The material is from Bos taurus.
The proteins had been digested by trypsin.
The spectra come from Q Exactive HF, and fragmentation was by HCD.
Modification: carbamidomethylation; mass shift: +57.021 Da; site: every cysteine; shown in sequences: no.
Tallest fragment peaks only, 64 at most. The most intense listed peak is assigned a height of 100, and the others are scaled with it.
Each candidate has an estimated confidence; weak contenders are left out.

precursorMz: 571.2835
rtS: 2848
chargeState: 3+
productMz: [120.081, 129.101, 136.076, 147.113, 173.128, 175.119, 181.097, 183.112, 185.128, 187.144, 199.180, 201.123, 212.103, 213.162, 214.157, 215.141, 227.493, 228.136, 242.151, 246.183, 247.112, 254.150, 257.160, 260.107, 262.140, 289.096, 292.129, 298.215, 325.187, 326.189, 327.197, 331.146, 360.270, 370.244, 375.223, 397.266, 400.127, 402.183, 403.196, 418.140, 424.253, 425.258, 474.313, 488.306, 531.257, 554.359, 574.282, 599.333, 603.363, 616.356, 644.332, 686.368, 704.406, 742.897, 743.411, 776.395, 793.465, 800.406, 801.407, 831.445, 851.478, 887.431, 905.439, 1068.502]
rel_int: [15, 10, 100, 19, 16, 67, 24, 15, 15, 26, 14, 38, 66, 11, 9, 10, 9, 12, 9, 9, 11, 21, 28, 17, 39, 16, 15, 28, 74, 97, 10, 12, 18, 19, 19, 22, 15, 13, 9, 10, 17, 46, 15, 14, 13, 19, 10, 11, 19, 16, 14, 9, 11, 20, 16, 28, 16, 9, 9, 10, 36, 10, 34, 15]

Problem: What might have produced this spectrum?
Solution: VTAMQLYECQLIDK (secure)

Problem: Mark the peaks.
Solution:
- immonium Y, 136.076
- y2, 262.140
- b2, 201.123
- y7, 905.439
- y6, 776.395
- b3-H2O, 254.150
- y3, 375.223
- y1, 147.113
- a2, 173.128
- y8, 1068.502
- b2-H2O, 183.112
- int. ECQ-H2O, 400.127
- y4, 488.306
- b5, 531.257
- int. CQL, 402.183
- y5-NH3, 599.333
- y7-H2O, 887.431
- y1-H2O, 129.101
- int. ECQ, 418.140
- b4, 403.196